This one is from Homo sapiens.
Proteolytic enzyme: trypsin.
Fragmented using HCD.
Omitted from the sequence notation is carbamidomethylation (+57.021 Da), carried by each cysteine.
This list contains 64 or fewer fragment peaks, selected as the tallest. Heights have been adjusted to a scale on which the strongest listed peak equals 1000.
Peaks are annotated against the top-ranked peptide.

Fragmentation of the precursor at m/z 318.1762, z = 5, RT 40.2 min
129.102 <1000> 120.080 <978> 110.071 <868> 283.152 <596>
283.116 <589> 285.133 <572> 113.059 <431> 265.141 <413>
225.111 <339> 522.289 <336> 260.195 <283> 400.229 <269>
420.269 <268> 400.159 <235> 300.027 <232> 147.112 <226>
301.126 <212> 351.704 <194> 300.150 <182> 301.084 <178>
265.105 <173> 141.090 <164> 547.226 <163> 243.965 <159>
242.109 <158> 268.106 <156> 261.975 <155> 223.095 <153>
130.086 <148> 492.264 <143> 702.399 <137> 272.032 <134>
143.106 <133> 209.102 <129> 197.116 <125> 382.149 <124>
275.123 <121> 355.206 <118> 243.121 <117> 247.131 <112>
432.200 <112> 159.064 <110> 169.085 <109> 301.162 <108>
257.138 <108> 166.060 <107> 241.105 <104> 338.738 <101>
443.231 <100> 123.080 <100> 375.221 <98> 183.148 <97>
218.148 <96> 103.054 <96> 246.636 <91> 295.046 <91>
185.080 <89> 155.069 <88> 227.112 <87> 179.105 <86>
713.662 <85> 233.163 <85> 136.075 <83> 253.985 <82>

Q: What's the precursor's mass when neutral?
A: 1585.845 Da. Working: subtract the proton mass 1.00728 from the m/z, then multiply by 5.

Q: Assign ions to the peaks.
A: 110.071 -> H immonium, 120.080 -> F immonium, 129.102 -> y(1)-H2O, 130.086 -> y(1)-NH3, 147.112 -> y(1), 218.148 -> y(2), 246.636 -> y(4)++, 257.138 -> a(2), 285.133 -> b(2), 351.704 -> y(6)++, 355.206 -> y(3), 400.159 -> int(HFD), 400.229 -> y(7)++, 432.200 -> b(3), 443.231 -> b(7)++, 492.264 -> y(4), 547.226 -> b(4), 702.399 -> y(6)

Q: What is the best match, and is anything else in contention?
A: FHFDIKPPLHHAK
Confidence in the match: confident, 99%

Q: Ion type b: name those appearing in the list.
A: b2, b3, b4 and b7.

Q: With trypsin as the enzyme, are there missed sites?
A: It has none.

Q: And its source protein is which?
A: tRNA N6-adenosine threonylcarbamoyltransferase, mitochondrial (OSGEPL1, Q9H4B0), residues 235 to 247.

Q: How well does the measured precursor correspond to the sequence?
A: The calculated m/z is 318.1776, so the error is -4.5 ppm.